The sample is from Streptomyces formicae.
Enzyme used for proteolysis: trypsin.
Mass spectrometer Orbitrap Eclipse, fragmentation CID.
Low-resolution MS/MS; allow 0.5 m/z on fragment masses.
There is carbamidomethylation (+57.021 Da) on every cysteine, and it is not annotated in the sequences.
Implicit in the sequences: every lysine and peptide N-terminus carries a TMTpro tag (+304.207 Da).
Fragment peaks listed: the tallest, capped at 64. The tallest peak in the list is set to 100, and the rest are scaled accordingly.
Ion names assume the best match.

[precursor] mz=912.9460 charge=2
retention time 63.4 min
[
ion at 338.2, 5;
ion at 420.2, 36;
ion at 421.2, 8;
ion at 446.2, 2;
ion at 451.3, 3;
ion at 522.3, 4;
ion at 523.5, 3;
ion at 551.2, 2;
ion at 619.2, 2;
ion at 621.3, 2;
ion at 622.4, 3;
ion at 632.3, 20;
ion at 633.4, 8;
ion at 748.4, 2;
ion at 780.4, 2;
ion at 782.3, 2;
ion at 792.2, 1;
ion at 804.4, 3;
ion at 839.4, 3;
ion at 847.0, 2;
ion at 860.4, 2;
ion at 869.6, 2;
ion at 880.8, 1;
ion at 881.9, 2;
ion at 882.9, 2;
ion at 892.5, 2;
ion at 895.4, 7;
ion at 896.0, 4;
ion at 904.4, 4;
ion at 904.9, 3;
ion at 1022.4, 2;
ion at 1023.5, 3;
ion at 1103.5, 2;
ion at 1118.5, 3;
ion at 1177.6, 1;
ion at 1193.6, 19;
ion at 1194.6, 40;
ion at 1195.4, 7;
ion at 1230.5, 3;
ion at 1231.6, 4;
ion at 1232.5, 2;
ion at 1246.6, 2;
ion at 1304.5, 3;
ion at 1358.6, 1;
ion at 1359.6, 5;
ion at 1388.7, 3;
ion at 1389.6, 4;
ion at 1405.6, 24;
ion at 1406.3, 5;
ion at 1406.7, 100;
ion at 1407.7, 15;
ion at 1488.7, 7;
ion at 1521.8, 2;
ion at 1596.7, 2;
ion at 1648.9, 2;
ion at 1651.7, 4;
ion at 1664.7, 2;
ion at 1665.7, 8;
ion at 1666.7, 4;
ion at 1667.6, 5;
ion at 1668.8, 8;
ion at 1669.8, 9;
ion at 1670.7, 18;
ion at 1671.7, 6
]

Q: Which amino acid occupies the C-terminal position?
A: Arginine [R].

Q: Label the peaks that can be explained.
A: 338.2 y2 +YR, 1022.4 y8, 1193.6 y10 +GN, 1405.6 y12 +PD, 420.2 b1 +D, 632.3 b3 +PD, 860.4 b6 +GNG, 1230.5 b9 +WAI, 1358.6 b10 +Q, 1118.5 y9-18, 1388.7 y12-17, 421.2 b1 iso1, 633.4 b3 iso1

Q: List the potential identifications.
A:
* DPDGNGWAIQEYR: high

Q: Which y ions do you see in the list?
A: y2, y8, y10 and y12.

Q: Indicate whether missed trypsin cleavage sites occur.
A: Count: 0.

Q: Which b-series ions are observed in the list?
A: b1, b3, b6, b9 and b10.

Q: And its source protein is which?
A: Lyase (KY5_2233, A0A291Q699), residues 117 to 129.